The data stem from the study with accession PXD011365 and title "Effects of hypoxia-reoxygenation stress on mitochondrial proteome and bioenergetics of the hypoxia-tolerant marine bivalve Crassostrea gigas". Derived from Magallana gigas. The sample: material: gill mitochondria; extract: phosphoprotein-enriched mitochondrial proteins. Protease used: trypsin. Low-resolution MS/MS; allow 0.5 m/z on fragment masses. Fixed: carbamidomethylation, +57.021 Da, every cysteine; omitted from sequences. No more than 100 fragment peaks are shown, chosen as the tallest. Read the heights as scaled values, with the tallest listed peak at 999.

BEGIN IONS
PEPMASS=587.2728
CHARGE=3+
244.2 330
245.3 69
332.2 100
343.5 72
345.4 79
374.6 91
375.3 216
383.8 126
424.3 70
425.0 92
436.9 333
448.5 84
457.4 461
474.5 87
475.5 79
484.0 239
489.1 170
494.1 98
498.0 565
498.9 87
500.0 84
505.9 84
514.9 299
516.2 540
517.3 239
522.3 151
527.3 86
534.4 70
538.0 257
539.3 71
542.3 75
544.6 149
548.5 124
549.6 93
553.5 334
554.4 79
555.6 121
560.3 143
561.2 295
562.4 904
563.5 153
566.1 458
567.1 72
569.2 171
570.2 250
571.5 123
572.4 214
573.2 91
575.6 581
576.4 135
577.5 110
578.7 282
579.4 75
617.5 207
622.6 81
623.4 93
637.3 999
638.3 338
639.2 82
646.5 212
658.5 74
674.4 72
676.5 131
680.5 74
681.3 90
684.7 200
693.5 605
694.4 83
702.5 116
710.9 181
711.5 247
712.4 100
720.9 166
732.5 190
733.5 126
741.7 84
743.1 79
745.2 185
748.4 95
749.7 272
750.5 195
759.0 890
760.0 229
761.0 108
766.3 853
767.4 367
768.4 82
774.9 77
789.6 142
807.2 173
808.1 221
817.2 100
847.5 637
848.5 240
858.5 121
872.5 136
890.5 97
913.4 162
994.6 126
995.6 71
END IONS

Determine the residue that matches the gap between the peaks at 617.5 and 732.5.
Difference 115.0, in line with aspartate (D) (residue mass 115.0).

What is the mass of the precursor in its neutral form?
1758.797 Da; that is (m/z − 1.00728) times 3.

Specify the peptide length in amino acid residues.
14 residues in total.

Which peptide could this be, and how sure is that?
RVFITDDFEDM[Oxidation]MPK
Estimated confidence: 95%
Could also be: RVFITDDFEDMM[Oxidation]PK - 5%
Localization is not certain.

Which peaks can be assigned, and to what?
{"y2": 244.2, "y4": 522.3, "y5": 637.3, "y6": 766.3, "y7": 913.4, "y7 2+": 457.4, "y8 2+": 514.9, "y9 2+": 572.4, "b4": 516.2, "b5": 617.5, "b6": 732.5, "b7": 847.5, "b7 2+": 424.3, "b8": 994.6, "b8 2+": 498.0, "b9 2+": 562.4, "b11 2+": 693.5, "b12 2+": 759.0, "y6-H2O": 748.4, "b9-H2O 2+": 553.5, "y3 or a3": 375.3, "b4 isotope": 517.3, "y5 isotope": 638.3, "y6 isotope": 767.4, "b7 isotope": 848.5, "b8 isotope": 995.6}

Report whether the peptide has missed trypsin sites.
1, on the C-terminal side of R1.

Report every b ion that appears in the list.
b4, b5, b6, b7, b8, b9, b11 and b12.